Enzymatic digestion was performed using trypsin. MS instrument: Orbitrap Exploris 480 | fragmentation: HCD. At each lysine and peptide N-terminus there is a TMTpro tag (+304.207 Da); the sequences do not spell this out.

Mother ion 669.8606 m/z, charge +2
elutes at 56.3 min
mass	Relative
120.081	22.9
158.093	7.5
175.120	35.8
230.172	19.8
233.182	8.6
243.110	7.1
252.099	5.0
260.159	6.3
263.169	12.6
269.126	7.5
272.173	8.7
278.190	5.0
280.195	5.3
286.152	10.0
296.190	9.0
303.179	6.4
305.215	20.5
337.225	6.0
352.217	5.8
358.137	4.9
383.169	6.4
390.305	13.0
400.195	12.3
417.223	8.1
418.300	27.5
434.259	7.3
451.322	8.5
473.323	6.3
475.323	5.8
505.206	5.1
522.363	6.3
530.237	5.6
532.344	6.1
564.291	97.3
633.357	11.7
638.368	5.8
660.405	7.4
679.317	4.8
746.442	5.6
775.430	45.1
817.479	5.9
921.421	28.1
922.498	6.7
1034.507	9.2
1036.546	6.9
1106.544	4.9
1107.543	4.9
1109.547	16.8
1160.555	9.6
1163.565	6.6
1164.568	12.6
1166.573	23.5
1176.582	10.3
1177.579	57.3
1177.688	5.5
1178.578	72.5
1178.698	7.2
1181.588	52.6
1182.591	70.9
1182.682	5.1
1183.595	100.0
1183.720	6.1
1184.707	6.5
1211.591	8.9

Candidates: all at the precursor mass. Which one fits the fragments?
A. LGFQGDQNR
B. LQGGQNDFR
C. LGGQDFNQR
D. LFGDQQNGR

LGGQDFNQR, listed as C.

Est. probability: 0.99
Peak assignments: 175.120 y1, 303.179 y2, 417.223 y3, 564.291 y4, 679.317 y5, 921.421 y8, 418.300 b1, 475.323 b2, 532.344 b3, 660.405 b4, 775.430 b5, 922.498 b6, 1036.546 b7, 158.093 y1-NH3, 286.152 y2-NH3, 400.195 y3-NH3, 390.305 a1, 243.110 int(GGQ), 358.137 int(GGQD), 505.206 int(QDFN), 120.081 immonium F, 305.215 tag ion